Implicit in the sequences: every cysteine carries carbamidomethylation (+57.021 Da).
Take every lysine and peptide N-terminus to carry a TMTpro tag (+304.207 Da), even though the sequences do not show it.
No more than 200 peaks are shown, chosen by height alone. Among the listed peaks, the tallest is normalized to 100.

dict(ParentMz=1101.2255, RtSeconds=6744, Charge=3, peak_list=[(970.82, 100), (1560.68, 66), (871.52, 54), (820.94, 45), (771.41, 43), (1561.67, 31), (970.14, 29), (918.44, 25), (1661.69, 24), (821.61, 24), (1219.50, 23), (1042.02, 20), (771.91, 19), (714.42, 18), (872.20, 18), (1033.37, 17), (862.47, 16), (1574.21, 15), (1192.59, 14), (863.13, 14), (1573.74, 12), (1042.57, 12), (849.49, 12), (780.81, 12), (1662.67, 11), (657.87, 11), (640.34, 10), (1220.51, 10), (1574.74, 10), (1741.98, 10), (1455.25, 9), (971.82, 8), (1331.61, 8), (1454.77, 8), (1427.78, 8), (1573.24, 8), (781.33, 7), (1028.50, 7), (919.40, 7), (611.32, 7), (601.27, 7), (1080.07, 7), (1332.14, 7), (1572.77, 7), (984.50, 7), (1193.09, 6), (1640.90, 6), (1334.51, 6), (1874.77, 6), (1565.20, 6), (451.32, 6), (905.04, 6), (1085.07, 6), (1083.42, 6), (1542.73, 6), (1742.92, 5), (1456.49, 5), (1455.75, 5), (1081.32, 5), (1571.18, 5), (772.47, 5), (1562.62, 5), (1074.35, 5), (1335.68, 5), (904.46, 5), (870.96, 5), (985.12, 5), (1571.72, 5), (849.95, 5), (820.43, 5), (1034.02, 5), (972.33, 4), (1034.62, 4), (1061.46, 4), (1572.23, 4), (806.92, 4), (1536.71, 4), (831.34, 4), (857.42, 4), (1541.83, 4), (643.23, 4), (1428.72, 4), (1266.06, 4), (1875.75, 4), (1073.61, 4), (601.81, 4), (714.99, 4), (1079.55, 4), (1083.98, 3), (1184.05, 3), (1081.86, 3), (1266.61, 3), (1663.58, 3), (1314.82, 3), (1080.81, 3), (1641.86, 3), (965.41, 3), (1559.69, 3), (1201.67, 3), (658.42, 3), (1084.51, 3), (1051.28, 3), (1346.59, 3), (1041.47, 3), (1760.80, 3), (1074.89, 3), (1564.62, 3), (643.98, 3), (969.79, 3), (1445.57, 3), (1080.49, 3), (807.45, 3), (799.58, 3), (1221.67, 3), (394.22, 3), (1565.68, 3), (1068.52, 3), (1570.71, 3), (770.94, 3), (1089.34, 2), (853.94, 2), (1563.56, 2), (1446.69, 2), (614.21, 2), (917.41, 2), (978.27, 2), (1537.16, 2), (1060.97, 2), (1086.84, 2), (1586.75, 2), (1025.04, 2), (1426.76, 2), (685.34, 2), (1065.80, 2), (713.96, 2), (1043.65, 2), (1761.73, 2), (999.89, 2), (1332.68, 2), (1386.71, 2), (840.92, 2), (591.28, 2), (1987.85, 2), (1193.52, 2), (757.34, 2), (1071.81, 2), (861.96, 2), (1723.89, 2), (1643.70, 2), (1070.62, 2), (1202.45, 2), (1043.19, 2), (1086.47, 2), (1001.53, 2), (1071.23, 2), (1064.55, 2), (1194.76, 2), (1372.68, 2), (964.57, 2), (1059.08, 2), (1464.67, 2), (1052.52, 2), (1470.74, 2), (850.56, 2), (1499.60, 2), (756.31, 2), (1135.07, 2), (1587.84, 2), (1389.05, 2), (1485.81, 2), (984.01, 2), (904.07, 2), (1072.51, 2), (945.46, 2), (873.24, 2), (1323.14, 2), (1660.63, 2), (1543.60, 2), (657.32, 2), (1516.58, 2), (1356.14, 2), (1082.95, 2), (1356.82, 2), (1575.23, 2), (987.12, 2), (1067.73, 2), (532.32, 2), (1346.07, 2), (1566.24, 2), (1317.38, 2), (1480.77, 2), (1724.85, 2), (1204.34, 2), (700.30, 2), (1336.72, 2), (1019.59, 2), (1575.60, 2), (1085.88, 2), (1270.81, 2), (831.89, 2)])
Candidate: GYDKELLNVTPEDWDFCCK 99%
Molecular formula: C129[13C]21H228N28[15N]6O44S2; Backbone bonds with an ion: 14 of 18; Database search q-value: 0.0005; From protein: 5'-nucleotidase domain-containing protein 1 (NT5DC1, Q5TFE4); Protein positions: 46-64; Precursor neutral mass: 3300.655 Da; Order taken from the database: G1-D3, K4-E5, P11-E12
Fragment assignments:
y1 451.32
y2 611.32
y3 771.41
y4 918.44
y5 1033.37
y6 1219.50
y7 1334.51
y9 1560.68
y9++ 780.81
y10 1661.69
y10++ 831.34
y11 1760.80
y12 1874.77
y13 1987.85
y16++ 1331.61
b3 640.34
b5 1201.67
b6 1314.82
b6++ 657.87
b7 1427.78
b7++ 714.42
b8 1541.83
b9 1640.90
b9++ 820.94
b10 1741.98
b10++ 871.52
b12++ 984.50
b15++ 1192.59
y8-H2O 1445.57
b10-H2O++ 862.47
y9-H2O++ or b8++ 771.91
b13++ or y14-H2O++ 1042.02
y4 M+1 919.40
y6 M+1 1220.51
y7 M+1 1335.68
b7 M+1 1428.72
y8-H2O M+1 1446.69
y9 M+1 1561.67
b9 M+1 1641.86
y10 M+1 1662.67
b10 M+1 1742.92
y11 M+1 1761.73
y12 M+1 1875.75

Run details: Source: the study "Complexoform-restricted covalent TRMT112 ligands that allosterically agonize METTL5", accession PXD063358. Origin (species): Homo sapiens. Recorded for this sample: strain: Ramos; material: cells; extract: streptavidin enrichment of probe-labelled proteins (protein-directed ABPP); method: TMT multiplex, MS3, Orbitrap; multiplexed conditions: DMSO or competitors FWG-1A, FWG-1B, FWG-2A, FWG-2B (50 µM, 3 h) followed by alkyne probes FWG-3A, FWG-3B, FWG-4A, FWG-4B (10 µM, 1 h); fraction: 08. Digestion protease: trypsin. Fragmentation type: CID. Fragment masses are of low resolution, good to about 0.5 m/z.